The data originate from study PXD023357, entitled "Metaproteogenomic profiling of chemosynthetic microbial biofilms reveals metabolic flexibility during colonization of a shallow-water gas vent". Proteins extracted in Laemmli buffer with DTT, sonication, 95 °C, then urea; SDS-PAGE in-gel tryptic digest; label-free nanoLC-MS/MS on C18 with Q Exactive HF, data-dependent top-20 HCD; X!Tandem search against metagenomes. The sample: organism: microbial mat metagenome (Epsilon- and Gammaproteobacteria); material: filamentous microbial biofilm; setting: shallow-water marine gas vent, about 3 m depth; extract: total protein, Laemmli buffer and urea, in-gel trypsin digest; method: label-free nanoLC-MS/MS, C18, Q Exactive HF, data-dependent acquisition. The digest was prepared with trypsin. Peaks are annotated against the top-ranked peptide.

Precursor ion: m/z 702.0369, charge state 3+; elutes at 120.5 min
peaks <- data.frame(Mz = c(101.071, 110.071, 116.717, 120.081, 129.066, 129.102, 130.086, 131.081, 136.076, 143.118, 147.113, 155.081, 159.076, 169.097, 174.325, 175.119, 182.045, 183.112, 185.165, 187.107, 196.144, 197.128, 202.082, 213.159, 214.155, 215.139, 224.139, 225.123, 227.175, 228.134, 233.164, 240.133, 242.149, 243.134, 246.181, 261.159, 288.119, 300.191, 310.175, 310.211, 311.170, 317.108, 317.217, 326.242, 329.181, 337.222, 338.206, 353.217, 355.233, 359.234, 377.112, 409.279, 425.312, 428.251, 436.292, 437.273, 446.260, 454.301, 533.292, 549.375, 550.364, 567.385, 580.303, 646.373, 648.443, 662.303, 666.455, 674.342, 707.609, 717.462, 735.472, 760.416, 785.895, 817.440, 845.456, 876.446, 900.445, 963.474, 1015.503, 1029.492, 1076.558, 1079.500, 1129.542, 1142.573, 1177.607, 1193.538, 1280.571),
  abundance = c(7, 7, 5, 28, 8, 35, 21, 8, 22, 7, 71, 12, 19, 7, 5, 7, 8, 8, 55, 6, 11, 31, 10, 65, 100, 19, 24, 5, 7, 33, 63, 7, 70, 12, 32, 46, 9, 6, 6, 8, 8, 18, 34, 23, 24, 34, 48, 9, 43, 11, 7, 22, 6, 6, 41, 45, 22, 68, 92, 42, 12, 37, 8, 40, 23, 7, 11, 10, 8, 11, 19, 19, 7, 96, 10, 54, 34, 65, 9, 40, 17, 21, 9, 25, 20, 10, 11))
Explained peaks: a2 214.16, y8 817.44, y5 533.29, y1 147.11, b2 242.15, b4 454.30, int IV 213.16, int IV-CO 185.17, b3-NH3 338.21, b4-NH3 437.27, b3 355.23, b5-H2O 549.38, b4-H2O 436.29, y6 646.37, b5 567.39, y1-H2O 129.10, b3-H2O 337.22, y3 317.22, int NI 228.13, y2 246.18, b2-H2O 224.14, b6-H2O 648.44, int IIV 326.24, y4 446.26, y1-NH3 130.09, y10 1079.50, y7 760.42, int SA 159.08, b7-H2O 735.47, int SND 317.11, b5-NH3 550.36, y12 1280.57, b6 666.46, y11 1193.54, int SN 202.08, y10-CH4SO 1015.50, int SEA 288.12, y11-CH4SO 1129.54, int SA-CO 131.08, int NDM(ox) 377.11, a1 101.07, int VS-H2O 169.10, int II 227.18, int IVIV 425.31, int VS 187.11, y4-H2O 428.25, y3-NH3 300.19, b2-NH3 225.12
Leading candidate: QIIVIVSASNDM(ox)GNISEAVK
Match confidence: almost certain
PTMs: oxidation on M12; Calculated monoisotopic mass: 2103.0882 Da; Bonds covered: 16 of 19; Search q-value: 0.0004; Order taken from the database: Q1-I2, S7-A8, D11-M12